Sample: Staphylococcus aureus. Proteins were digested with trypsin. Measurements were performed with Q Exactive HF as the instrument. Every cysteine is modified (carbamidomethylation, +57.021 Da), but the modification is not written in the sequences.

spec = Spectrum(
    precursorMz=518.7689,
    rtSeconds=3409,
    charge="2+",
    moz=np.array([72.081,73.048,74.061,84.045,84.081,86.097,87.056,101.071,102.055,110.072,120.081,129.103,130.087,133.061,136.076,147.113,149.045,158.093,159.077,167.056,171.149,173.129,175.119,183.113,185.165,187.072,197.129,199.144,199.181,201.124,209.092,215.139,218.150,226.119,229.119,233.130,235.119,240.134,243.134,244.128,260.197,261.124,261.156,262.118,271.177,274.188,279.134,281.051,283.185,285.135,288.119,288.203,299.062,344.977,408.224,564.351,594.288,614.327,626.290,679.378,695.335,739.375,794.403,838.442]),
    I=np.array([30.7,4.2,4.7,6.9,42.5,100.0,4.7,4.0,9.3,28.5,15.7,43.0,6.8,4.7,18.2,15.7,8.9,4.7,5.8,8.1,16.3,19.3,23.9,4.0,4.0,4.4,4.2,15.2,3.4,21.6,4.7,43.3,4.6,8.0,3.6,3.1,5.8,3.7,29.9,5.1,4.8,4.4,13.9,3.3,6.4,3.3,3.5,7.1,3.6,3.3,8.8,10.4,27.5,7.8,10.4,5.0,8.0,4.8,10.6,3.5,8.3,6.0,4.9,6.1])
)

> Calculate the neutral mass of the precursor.
By the relation M = (m/z − 1.00728) × 2, M is 1035.523 Da.

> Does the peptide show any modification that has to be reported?
No, there is none to report.

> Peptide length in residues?
It has 9 residues.

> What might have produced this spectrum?
LEVTGEFNK
Posterior probability: 0.99

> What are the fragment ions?
immonium V 72.081
immonium T 74.061
immonium E-H2O 84.045
immonium K-NH3 84.081
immonium L/I 86.097
immonium N 87.056
immonium E 102.055
immonium F 120.081
y1-H2O 129.103
y1-NH3 130.087
y1 147.113
a2 215.139
b2 243.134
y2-NH3 244.128
y2 261.156
int. TGE 288.119
y3 408.224
y5 594.288
y6 695.335
y7 794.403

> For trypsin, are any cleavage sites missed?
Zero missed sites.

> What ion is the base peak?
m/z 86.097 is identified as immonium L/I, representing the immonium ion of leucine or isoleucine.

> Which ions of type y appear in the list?
y1, y2, y3, y5, y6 and y7.